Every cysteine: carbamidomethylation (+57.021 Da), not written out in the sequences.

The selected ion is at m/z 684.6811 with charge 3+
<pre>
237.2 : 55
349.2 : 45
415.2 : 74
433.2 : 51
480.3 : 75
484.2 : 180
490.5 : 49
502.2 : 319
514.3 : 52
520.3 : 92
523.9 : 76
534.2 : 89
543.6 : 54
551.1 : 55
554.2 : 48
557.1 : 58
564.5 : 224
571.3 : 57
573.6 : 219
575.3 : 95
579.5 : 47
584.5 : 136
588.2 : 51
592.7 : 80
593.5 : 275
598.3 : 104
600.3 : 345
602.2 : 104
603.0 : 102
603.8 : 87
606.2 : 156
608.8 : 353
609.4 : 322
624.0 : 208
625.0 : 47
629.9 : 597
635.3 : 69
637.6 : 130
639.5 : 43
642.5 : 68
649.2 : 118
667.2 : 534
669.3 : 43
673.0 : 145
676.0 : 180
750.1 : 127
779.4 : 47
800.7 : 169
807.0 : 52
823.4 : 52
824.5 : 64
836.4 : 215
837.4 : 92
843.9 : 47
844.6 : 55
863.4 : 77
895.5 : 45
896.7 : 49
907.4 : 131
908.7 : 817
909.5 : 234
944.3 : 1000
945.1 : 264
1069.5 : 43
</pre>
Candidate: RAHLQGPAGASVAGPQTSEAF (99%)
Modifications: none
Bond coverage: 11 of 20
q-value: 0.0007
Taxon: Homo sapiens
Marked peaks:
y2	237.2
b10 2+	480.3
b11 2+	523.9
b17 3+	534.2
y5	554.2
b12-H2O 2+	564.5
b12 2+	573.6
b5	606.2
b13 2+	608.8
b20 3+	629.9
b14 2+	637.6
b16 2+	750.1
y7	779.4
b17 2+	800.7
y8	836.4
y8 M+1	837.4
b18 2+	843.9
y9	907.4
b19 2+	908.7
b20 2+	944.3

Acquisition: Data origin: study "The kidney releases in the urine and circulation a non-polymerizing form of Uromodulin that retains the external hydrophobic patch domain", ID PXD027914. The sample is from Homo sapiens. The protein sample was treated with chymotrypsin for digestion. Peptides were fragmented with CID. Low-resolution MS/MS; allow 0.5 m/z on fragment masses.